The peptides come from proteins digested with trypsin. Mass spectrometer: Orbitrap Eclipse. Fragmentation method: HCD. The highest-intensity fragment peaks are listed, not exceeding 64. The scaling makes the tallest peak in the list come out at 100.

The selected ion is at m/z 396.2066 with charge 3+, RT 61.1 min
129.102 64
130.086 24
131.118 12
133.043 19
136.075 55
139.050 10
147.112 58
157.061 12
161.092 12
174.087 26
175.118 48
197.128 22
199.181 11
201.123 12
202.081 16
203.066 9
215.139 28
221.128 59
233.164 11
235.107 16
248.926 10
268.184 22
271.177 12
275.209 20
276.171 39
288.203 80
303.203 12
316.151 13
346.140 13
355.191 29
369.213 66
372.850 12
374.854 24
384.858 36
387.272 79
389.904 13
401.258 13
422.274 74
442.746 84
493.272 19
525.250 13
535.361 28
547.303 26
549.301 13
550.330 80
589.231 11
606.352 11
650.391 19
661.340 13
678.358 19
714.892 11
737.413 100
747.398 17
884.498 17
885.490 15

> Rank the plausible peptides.
NSTFSDIFKK
Probability correct: 99%

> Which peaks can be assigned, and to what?
y6: 737.41
y7++: 442.75
y3: 422.27
y6++: 369.21
y1-H2O: 129.10
y1: 147.11
y4: 535.36
a2: 174.09
y1-NH3: 130.09
y4++: 268.18
y2: 275.21
y5: 650.39
y8++: 493.27
y7: 884.50
b2: 202.08
internal-SDI: 316.15